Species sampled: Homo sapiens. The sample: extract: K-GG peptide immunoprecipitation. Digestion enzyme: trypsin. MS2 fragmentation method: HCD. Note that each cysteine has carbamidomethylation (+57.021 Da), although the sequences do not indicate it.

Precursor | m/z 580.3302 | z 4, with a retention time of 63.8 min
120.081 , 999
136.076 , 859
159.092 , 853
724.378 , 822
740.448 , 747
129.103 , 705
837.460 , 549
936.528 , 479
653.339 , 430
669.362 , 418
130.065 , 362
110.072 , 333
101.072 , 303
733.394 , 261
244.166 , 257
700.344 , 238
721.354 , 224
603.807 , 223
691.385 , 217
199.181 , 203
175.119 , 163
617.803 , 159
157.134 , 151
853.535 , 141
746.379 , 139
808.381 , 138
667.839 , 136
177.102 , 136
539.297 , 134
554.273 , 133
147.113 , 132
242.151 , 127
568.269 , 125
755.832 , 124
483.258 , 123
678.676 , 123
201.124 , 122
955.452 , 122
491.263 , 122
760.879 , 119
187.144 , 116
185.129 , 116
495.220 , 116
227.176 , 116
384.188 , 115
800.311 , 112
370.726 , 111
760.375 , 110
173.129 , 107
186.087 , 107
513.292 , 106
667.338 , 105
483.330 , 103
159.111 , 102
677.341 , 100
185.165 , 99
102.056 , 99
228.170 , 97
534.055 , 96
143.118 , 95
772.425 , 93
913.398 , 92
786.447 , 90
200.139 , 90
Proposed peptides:
1) VKAALWALQGGTSVVIANGTHPK	99%
Modified residues: none | Error: +0.4 ppm | Intensity explained: 51% | Protein: Delta-1-pyrroline-5-carboxylate synthase (ALDH18A1, P54886) | Residues: 312-334 | Protein's organism: Homo sapiens | Observed mass: 2317.292 Da | Order not fixed by the main ion series: V1-K2, A3-L5, W6-A7, G10-V14, G19-H21
Peak assignments: immonium Q at 101.07; immonium H at 110.07; y1-H2O at 129.10; y1 at 147.11; int AL-CO at 157.13; immonium W at 159.09; int AL at 185.13; int QG at 186.09; int KA at 200.14; b2 at 228.17; int LQ at 242.15; y2 at 244.17; b7^2 at 370.73; b5 at 483.33; y5 at 539.30; y6 at 653.34; y14^2 at 669.36; y7 at 724.38; y15^2 at 733.39; b7 at 740.45; y8 at 837.46; b8 at 853.54; y9 at 936.53